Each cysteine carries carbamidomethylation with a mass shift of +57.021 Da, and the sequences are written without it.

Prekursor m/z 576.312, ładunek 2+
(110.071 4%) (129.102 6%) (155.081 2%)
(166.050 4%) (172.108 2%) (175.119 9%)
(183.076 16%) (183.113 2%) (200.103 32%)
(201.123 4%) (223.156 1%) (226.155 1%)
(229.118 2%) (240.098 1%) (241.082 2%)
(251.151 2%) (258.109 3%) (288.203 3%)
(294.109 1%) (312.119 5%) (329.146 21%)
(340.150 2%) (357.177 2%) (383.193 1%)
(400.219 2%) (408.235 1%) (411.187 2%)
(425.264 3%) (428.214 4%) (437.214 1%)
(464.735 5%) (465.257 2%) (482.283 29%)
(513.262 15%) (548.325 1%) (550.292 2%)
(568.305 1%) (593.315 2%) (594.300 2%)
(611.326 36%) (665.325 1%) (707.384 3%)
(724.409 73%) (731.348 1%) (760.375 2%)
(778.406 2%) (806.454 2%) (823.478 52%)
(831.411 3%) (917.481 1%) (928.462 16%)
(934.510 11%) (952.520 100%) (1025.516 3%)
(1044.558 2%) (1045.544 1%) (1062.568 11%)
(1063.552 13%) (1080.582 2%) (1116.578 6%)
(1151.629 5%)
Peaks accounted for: 110.071 -> imm. H, 172.108 -> a2, 175.119 -> y1, 183.076 -> b2-NH3, 200.103 -> b2, 201.123 -> int. EV-CO, 223.156 -> int. HL-CO, 229.118 -> int. EV, 240.098 -> int. QE-H2O, 251.151 -> int. HL, 258.109 -> int. QE, 288.203 -> y2, 312.119 -> b3-NH3, 329.146 -> b3, 357.177 -> int. QEV, 400.219 -> a4, 408.235 -> y3-NH3, 411.187 -> b4-NH3, 425.264 -> y3, 428.214 -> b4, 437.214 -> int. LEGH, 465.257 -> y4-NH3, 482.283 -> y4, 593.315 -> y5-H2O, 594.300 -> y5-NH3, 611.326 -> y5, 707.384 -> y6-NH3, 724.409 -> y6, 806.454 -> y7-NH3, 823.478 -> y7, 934.510 -> y8-H2O, 952.520 -> y8, 1062.568 -> y9-H2O, 1063.552 -> y9-NH3, 1080.582 -> y9
Best hit: AQEVLEGHLR - 99%
Modified residues: none
Elemental formula: C49H82N16O16
Calculated mass: 1150.6095 Da
Cleavages seen: 9 of 9
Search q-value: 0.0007
Measured neutral mass: 1150.609 Da
Termini: one end was not made by the enzyme
Residues the ladder does not order: none

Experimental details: The protease used was trypsin. Instrument for these spectra: Orbitrap Exploris 480.